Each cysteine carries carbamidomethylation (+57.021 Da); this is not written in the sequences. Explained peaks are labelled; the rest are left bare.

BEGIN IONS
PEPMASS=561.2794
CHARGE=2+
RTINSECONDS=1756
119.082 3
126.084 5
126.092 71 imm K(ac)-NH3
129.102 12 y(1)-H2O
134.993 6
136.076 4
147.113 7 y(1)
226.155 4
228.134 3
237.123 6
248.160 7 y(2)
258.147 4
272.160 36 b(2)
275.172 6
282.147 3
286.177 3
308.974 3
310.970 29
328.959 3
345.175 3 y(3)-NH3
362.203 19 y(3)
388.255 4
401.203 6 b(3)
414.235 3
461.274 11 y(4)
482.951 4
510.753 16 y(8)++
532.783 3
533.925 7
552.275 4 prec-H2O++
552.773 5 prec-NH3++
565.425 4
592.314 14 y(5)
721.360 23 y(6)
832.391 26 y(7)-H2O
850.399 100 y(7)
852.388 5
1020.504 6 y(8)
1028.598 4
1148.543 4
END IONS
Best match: TK(+42.01)EEMVNTK (65%); or (+42.01)-TKEEMVNTK (35%)
The doubt is over which residue is modified.
Source protein: Mitochondrial fission regulator 2 (MTFR2, Q6P444)
Position in protein: 361-369
Species: Homo sapiens

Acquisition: The sample under study is from Homo sapiens. Enzyme: trypsin. Fragmentation type: HCD.